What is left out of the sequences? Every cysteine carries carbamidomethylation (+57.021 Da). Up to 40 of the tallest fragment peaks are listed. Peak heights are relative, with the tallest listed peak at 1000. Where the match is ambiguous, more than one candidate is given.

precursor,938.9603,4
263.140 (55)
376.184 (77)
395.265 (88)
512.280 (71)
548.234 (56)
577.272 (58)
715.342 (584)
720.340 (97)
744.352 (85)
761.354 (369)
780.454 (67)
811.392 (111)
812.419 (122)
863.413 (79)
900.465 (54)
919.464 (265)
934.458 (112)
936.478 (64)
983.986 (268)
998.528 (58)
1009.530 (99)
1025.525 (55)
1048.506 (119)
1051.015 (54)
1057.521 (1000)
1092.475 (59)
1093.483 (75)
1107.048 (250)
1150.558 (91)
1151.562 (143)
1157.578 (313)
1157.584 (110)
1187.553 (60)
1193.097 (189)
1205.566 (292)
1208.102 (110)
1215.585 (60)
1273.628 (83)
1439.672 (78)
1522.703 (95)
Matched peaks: 376.18 -> b3+, 548.23 -> b5+, 715.34 -> y7+, 744.35 -> b7-H2O+, 811.39 -> y8-NH3+, 863.41 -> b8+, 919.46 -> y17++, 934.46 -> precursor-H2O++++, 983.99 -> y18++, 998.53 -> y10+, 1025.53 -> y19-CH4SO++, 1048.51 -> y19-H2O++, 1057.52 -> y19++, 1092.48 -> b11+, 1093.48 -> b11+ 13C, 1107.05 -> y20++, 1157.58 -> y21++, 1187.55 -> b12-H2O+, 1193.10 -> y22++, 1205.57 -> b12+, 1439.67 -> b14+, 1522.70 -> b15-H2O+
Call: FVEGDTITGGDLYATVFENTLM(ox)NHLVALPPDAMGK
ID confidence: highly likely
Modified residues: oxidation on M22
Molecular formula: C167H258N40O54S2
Theoretical neutral mass: 3751.8114 Da
Mass error: +0.2 ppm
Cleavages seen: 13 of 34
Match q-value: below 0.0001
Taxon: Arabidopsis thaliana

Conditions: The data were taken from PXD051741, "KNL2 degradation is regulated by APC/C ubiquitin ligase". Species of origin: Arabidopsis thaliana. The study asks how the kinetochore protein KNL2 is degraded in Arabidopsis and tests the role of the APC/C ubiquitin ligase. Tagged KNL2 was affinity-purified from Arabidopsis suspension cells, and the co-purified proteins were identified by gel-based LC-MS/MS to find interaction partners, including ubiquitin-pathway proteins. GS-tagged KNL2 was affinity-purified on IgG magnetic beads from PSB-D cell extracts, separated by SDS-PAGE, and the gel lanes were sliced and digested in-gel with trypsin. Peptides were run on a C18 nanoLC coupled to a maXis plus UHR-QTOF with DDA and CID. Recorded for this sample: extract: IgG bead affinity purification, in-gel tryptic digest. For digestion, trypsin was used. Source instrument: maXis.